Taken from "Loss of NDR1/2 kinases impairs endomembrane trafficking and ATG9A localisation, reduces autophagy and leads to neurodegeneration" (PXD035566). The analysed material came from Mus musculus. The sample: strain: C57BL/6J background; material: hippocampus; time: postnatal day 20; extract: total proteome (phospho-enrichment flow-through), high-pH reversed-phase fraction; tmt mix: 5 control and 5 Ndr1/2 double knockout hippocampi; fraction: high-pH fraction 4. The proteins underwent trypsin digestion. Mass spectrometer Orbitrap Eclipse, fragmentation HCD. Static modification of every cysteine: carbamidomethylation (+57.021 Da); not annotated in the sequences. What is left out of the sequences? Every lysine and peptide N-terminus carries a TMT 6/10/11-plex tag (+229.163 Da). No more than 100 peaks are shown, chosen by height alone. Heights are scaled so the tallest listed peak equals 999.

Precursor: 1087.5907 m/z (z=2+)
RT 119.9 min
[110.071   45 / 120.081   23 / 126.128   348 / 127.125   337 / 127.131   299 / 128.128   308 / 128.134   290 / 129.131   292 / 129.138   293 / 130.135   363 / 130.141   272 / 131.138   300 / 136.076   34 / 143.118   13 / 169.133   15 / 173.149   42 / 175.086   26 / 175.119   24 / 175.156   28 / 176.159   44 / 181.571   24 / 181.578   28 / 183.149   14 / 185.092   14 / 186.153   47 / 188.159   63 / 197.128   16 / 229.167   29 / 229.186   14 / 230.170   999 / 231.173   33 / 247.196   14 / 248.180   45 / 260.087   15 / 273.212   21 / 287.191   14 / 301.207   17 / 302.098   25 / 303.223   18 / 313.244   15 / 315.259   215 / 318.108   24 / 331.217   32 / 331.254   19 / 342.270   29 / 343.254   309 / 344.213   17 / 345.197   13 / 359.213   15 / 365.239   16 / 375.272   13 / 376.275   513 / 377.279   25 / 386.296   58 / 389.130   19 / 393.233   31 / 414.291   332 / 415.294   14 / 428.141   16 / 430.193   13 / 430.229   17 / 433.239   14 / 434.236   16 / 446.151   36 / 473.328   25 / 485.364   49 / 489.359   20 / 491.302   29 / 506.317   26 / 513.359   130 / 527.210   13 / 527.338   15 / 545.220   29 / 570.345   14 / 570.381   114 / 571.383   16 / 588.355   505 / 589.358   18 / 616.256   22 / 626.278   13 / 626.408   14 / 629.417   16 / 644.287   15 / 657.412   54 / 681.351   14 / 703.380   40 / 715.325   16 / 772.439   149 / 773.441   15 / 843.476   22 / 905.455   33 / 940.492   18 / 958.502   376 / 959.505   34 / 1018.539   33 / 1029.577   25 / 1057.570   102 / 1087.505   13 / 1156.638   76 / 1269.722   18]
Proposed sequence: IAVGSDADVVIW[Oxidation]DPDK
Probability correct: 90%
Error: -0.2 ppm
Share of listed intensity explained: 86%
Backbone bonds with an ion: 15 of 15
Protein: Dihydropyrimidinase-related protein 1 (Crmp1, P97427)
Location: 401-416
Taxon: Mus musculus
Measured neutral mass: 2173.167 Da
Stretches of unproven order: none
Marked peaks:
m/z 376.275: y1
m/z 491.302: y2
m/z 588.355: y3
m/z 703.380: y4
m/z 905.455: y5
m/z 1018.539: y6
m/z 343.254: b1
m/z 414.291: b2
m/z 513.359: b3
m/z 570.381: b4
m/z 657.412: b5
m/z 772.439: b6
m/z 843.476: b7
m/z 958.502: b8
m/z 1057.570: b9
m/z 1156.638: b10
m/z 1269.722: b11
m/z 570.345: y3-H2O
m/z 940.492: b8-H2O
m/z 315.259: a1
m/z 386.296: a2
m/z 485.364: a3
m/z 629.417: a5
m/z 1029.577: a9
m/z 260.087: internal GSD
m/z 302.098: internal DAD
m/z 318.108: internal W[Oxidation]D
m/z 389.130: internal SDAD
m/z 230.170: intact tag
m/z 126.128: reporter
m/z 127.125: reporter
m/z 127.131: reporter
m/z 128.128: reporter
m/z 128.134: reporter
m/z 129.131: reporter
m/z 129.138: reporter
m/z 130.135: reporter
m/z 130.141: reporter
m/z 131.138: reporter
m/z 231.173: intact tag M+1
m/z 377.279: y1 M+1
m/z 415.294: b2 M+1
m/z 571.383: b4 M+1
m/z 589.358: y3 M+1
m/z 773.441: b6 M+1
m/z 959.505: b8 M+1